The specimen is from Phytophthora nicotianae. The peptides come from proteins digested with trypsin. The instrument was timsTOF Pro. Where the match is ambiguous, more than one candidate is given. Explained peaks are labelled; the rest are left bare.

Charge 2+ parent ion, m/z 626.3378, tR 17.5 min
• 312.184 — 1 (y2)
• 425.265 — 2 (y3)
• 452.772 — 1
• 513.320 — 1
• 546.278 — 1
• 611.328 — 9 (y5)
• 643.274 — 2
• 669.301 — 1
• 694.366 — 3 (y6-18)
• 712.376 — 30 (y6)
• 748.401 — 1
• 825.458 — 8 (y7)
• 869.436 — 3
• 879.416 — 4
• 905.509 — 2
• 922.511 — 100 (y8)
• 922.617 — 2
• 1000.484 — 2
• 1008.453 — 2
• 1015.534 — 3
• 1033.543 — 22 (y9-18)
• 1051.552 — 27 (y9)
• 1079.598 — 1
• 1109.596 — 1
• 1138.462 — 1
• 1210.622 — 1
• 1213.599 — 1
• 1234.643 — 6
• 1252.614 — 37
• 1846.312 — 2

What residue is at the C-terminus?
That is arginine (R).

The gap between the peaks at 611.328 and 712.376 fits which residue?
Subtraction gives 101.048, which matches the residue mass of threonine (T) (101.048).

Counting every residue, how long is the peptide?
Length: 11 residues.

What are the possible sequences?
1) SIEPITGELHR (very high)

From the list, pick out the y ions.
y2, y3, y5, y6, y7, y8 and y9.

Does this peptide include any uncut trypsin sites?
None.

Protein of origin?
Roadblock/LAMTOR2 domain-containing protein (L915_00923, W2JV05), residues 129 to 139.